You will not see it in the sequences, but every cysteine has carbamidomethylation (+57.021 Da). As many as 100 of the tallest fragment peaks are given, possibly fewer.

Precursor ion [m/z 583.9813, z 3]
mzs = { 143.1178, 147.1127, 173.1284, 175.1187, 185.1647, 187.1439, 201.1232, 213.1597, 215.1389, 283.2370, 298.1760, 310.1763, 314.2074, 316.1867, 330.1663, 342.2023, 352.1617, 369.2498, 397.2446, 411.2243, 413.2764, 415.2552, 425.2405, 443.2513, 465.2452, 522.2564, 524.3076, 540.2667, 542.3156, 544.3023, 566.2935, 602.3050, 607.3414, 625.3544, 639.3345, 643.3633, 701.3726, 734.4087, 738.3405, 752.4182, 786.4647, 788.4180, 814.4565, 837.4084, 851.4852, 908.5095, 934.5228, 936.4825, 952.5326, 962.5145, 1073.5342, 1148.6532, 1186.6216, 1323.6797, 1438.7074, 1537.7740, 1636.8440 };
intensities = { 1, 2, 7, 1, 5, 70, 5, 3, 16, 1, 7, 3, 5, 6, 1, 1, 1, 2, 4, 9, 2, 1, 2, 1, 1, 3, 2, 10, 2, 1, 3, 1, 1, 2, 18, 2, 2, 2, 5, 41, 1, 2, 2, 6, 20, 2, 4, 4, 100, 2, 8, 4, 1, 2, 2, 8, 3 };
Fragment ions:
* 175.12 = y1 +R
* 566.29 = y4 +IYD
* 738.34 = y6 +GD
* 837.41 = y7 +V
* 936.48 = y8 +V
* 1073.53 = y9 +H
* 1186.62 = y10 +L
* 1323.68 = y11 +H
* 1438.71 = y12 +D
* 1537.77 = y13 +V
* 1636.84 = y14 +V
* 213.16 = b2 +LV
* 814.46 = b7
* 788.42 = b14++
* 185.16 = a2
* 786.46 = a7
Peptide call: LVVDHLHVVGDIYDR, probability 90%
Chemical formula: C79H124N22O23
Theoretical neutral mass: 1748.9210 Da
Error: +0.6 ppm
Backbone bonds with an ion: 11 of 14
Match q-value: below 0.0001
From protein: Fructose-1,6-bisphosphatase class 3 (fbp, Q99RB9)
Protein positions: 196-210
Neutral mass: 1748.922 Da
Probable co-eluting peptide: TITVLVETYK, charge 2, m/z 583.84; its peaks: y1 147.11, b2 215.14, y2 310.18, b3 316.19, y3 411.22, b4 415.26, y4 540.27, y5 639.33, y6 752.42, y7 851.49, y8 952.53

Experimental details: Sample source (organism): Staphylococcus aureus. Protease for the digest: trypsin. The spectra were recorded on Orbitrap Fusion Lumos.